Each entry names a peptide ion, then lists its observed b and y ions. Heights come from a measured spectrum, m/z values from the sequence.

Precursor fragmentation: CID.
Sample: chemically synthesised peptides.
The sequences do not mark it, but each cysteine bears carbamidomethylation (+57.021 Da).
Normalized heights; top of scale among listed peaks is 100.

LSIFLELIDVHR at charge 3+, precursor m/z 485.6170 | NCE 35
201.1234	9	b2
320.1823	2	y5 2+
376.7243	2	y6 2+
411.2463	1	y3
441.2456	3	y7 2+
497.7876	8	y8 2+
526.2732	4	y4
571.3218	22	y9 2+
627.8639	100	y10 2+
639.3573	2	y5
671.3799	49	y11 2+
816.4866	1	b7

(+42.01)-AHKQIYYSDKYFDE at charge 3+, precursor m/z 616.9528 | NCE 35
251.1139	7	b2
254.1373	2	b4 2+
263.0874	12	y2
310.6794	3	b5 2+
392.2110	27	b6 2+
408.6742	2	y6 2+
410.1558	4	y3
452.1902	15	y7 2+
473.7427	19	b7 2+
507.2674	11	b4
517.2587	12	b8 2+
533.7218	7	y8 2+
573.2191	21	y4
574.7722	17	b9 2+
620.3515	13	b5
638.8196	5	b10 2+
671.7955	5	y10 2+
701.3141	9	y5
720.3513	19	b11 2+
735.8248	3	y11 2+
783.4148	22	b6
793.8856	72	b12 2+
799.8723	17	y12 2+
816.3410	22	y6
851.3990	100	b13 2+
868.4017	17	y13 2+
903.3730	55	y7
946.4781	7	b7
1033.5101	2	b8
1066.4364	32	y8
1148.5371	2	b9
1229.4998	3	y9

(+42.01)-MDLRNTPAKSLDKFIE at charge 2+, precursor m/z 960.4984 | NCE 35
408.2129	1	y3
536.3079	20	y4
558.2704	4	b4
578.7926	1	b10 2+
624.8453	2	y11 2+
635.3347	1	b11 2+
651.3348	4	y5
672.3134	5	b5
692.8481	16	b12 2+
756.8956	26	b13 2+
759.9174	2	y13 2+
764.4189	3	y6
773.3610	22	b6
816.4594	82	y14 2+
830.4298	37	b14 2+
851.4509	11	y7
870.4138	3	b7
873.9729	5	y15 2+
886.9718	100	b15 2+
941.4509	12	b8
979.5459	2	y8
1050.5830	1	y9
1069.5459	22	b9
1147.6357	7	y10
1156.5779	3	b10
1248.6835	2	y11
1269.6620	7	b11
1362.7263	2	y12
1384.6890	29	b12
1512.7839	1	b13

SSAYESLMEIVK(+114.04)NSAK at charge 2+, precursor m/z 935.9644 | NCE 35
305.1819	8	y3
409.1718	9	b4
419.2249	38	y4
501.7826	7	y8 2+
538.2144	9	b5
567.3028	2	y9 2+
623.8448	2	y10 2+
625.2464	5	b6
661.3628	100	y5
667.3608	4	y11 2+
726.8556	2	b12 2+
731.8821	9	y12 2+
738.3304	14	b7
760.4312	98	y6
783.8771	4	b13 2+
813.4138	22	y13 2+
827.3931	13	b14 2+
848.9324	8	y14 2+
862.9116	3	b15 2+
869.3710	17	b8
873.5153	54	y7
892.4484	9	y15 2+
998.4135	25	b9
1002.5579	78	y8
1111.4976	30	b10
1133.5983	92	y9
1210.5660	25	b11
1246.6824	26	y10
1333.7144	50	y11
1452.7039	15	b12
1462.7570	17	y12
1566.7468	6	b13
1625.8203	1	y13
1653.7788	5	b14
1696.8574	1	y14
1724.8159	7	b15

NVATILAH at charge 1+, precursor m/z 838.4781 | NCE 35
285.1557	7	b3
340.1979	98	y3
386.2034	10	b4
453.2820	38	y4
499.2875	36	b5
554.3297	36	y5
612.3715	88	b6
625.3668	52	y6
683.4086	100	b7
724.4352	17	y7

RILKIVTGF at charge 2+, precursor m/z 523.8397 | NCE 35
166.0863	27	y1
223.1077	15	y2
270.1924	5	b2
312.7314	3	b5 2+
324.1554	31	y3
362.2656	7	b6 2+
383.2765	31	b3
389.2471	7	y7 2+
412.7895	14	b7 2+
423.2238	14	y4
441.3002	49	b8 2+
445.7891	4	y8 2+
511.3715	29	b4
536.3079	2	y5
624.4556	39	b5
664.4028	6	y6
723.5240	100	b6
777.4869	5	y7
824.5717	5	b7
881.5931	9	b8
890.5710	5	y8

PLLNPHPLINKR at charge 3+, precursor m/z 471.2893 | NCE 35
175.1190	5	y1
211.1441	13	b2
324.2282	6	b3
336.6950	10	b6 2+
370.7425	43	y6 2+
385.2214	3	b7 2+
417.2568	4	y3
438.2711	7	b4
439.2720	12	y7 2+
441.7634	4	b8 2+
487.7983	22	y8 2+
498.3055	2	b9 2+
530.3409	7	y4
535.3239	6	b5
544.8198	9	y9 2+
601.3618	100	y10 2+
619.3744	6	b11 2+
643.4250	5	y5
657.9039	32	y11 2+
672.3828	16	b6
740.4777	27	y6

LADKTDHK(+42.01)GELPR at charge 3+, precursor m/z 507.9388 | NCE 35
175.1190	3	y1
185.1284	13	b2
272.1717	9	y2
300.1554	6	b3
371.2163	31	y6 2+
385.2558	17	y3
391.1956	12	b7 2+
428.2504	3	b4
439.7458	27	y7 2+
476.2484	91	b8 2+
497.2592	9	y8 2+
514.2984	7	y4
529.2980	3	b5
547.7831	33	y9 2+
569.2804	13	b10 2+
571.3198	100	y5
611.8306	40	y10 2+
625.8224	5	b11 2+
644.3250	14	b6
669.3441	98	y11 2+
674.3488	2	b12 2+
704.8626	82	y12 2+
741.4254	26	y6
781.3839	19	b7
878.4843	4	y7
993.5112	1	y8
1094.5588	1	y9

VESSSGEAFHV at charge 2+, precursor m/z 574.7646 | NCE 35
229.1183	34	b2
255.1452	9	y2
301.6503	3	y5 2+
316.1503	8	b3
330.1610	4	y6 2+
373.6770	4	y7 2+
402.2136	11	y3
403.1823	6	b4
417.1931	3	y8 2+
460.7090	12	y9 2+
473.2507	18	y4
490.2144	11	b5
516.2251	68	b10 2+
525.2303	48	y10 2+
547.2358	48	b6
602.2933	9	y5
659.3148	28	y6
676.2784	6	b7
746.3468	20	y7
747.3156	10	b8
833.3788	24	y8
894.3840	8	b9
920.4108	100	y9
1031.4429	4	b10
1049.4534	5	y10

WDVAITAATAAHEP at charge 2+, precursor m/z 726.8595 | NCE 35
245.1132	2	y2
302.1135	10	b2
382.1721	13	y3
384.1878	6	y8 2+
401.1819	13	b3
434.7116	3	y9 2+
453.2092	21	y4
472.2191	9	b4
491.2536	2	y10 2+
524.2463	30	y5
526.7722	5	y11 2+
576.3064	2	y12 2+
585.3031	38	b5
604.8066	9	b12 2+
625.2940	40	y6
633.8199	12	y13 2+
669.3279	100	b13 2+
686.3508	19	b6
696.3311	70	y7
757.3879	15	b7
767.3682	28	y8
828.4250	16	b8
868.4159	69	y9
929.4727	15	b9
981.5000	19	y10
1000.5098	8	b10
1052.5371	29	y11
1071.5470	13	b11
1151.6055	13	y12
1208.6058	7	b12
1266.6324	2	y13
1337.6484	23	b13

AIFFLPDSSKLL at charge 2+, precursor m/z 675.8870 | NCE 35
245.1860	4	y2
332.1969	7	b3
373.2809	3	y3
460.3130	2	y4
479.2653	22	b4
510.2922	6	y9 2+
547.3450	8	y5
553.7977	10	b10 2+
583.8264	19	y10 2+
592.3494	54	b5
610.3397	36	b11 2+
640.3685	1	y11 2+
662.3719	2	y6
759.4247	100	y7
804.4291	2	b7
872.5088	18	y8
891.4611	3	b8
978.4931	4	b9
1019.5771	13	y9
1106.5880	28	b10
1166.6456	12	y10
1219.6721	11	b11

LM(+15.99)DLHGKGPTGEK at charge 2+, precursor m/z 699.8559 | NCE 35
261.1267	5	b2
333.1768	2	y3
376.1537	47	b3
406.2102	2	b7 2+
434.2245	5	y4
455.7407	9	y9 2+
489.2378	12	b4
512.2827	23	y10 2+
531.2773	21	y5
533.7711	5	b10 2+
562.2819	49	b11 2+
569.7962	35	y11 2+
588.2988	84	y6
626.2966	47	b5
626.8032	58	b12 2+
643.3139	21	y12 2+
683.3181	35	b6
716.3937	9	y7
773.4152	100	y8
811.4131	35	b7
868.4346	9	b8
910.4741	60	y9
1023.5582	14	y10
1066.5350	9	b10
1138.5851	26	y11
1252.5990	21	b12

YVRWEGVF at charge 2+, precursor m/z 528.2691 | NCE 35
166.0863	31	y1
263.1390	6	b2
265.1547	4	y2
322.1761	2	y3
367.6847	2	b5 2+
396.1954	5	b6 2+
419.2401	6	b3
445.7296	55	b7 2+
446.7374	1	y7 2+
451.2187	2	y4
605.3195	3	b4
637.2980	3	y5
734.3621	17	b5
791.3835	18	b6
793.3992	24	y6
890.4519	100	b7
892.4676	1	y7

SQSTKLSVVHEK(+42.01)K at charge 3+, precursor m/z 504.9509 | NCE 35
216.0979	17	b2
292.1635	21	y4 2+
303.1299	2	b3
317.2183	23	y2
341.6978	13	y5 2+
391.2320	3	y6 2+
404.1776	3	b4
416.2322	1	b8 2+
434.7480	6	y7 2+
446.2609	14	y3
465.7664	2	b9 2+
491.2900	8	y8 2+
532.2725	1	b5
534.2958	6	b10 2+
555.3375	11	y9 2+
583.3198	39	y4
598.8171	15	b11 2+
605.8613	24	y10 2+
645.3566	2	b6
649.3774	100	y11 2+
682.3882	15	y5
683.8699	11	b12 2+
732.3887	5	b7
781.4567	3	y6
831.4570	12	b8
868.4887	5	y7
930.5255	7	b9
981.5728	7	y8